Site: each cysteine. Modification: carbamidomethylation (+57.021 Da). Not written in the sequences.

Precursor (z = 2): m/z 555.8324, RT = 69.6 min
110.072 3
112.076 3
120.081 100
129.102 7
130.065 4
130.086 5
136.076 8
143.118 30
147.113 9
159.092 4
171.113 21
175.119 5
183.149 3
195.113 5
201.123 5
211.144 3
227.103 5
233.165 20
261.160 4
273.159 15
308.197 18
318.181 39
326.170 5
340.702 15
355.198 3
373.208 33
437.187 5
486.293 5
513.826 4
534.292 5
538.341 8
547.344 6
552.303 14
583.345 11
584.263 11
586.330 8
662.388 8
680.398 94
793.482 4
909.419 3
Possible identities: {"GIFIPPLPEK": "confident"}
Mods: none | Calculated monoisotopic mass: 1109.6485 Da | Intensity explained: 80% | Cleavages seen: 7 of 9 | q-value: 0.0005 | Precursor neutral mass: 1109.650 Da
Matched peaks:
m/z 120.081: F immonium
m/z 129.102: y1-H2O
m/z 130.086: y1-NH3
m/z 143.118: a2
m/z 147.113: y1
m/z 171.113: b2
m/z 183.149: int. IP-CO
m/z 195.113: int. PP
m/z 211.144: int. IP
m/z 227.103: int. PE
m/z 233.165: int. IF-CO
m/z 261.160: int. IF
m/z 308.197: int. IPP
m/z 318.181: b3
m/z 340.702: y6++
m/z 355.198: y3-H2O
m/z 373.208: y3
m/z 486.293: y4
m/z 534.292: int. PPLPE
m/z 583.345: y5
m/z 662.388: y6-H2O
m/z 680.398: y6
m/z 793.482: y7

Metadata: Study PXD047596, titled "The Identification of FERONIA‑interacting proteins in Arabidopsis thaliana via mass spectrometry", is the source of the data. The sample analysed here came from Arabidopsis thaliana. Protease: trypsin. Instrument: Q Exactive HF-X, HCD.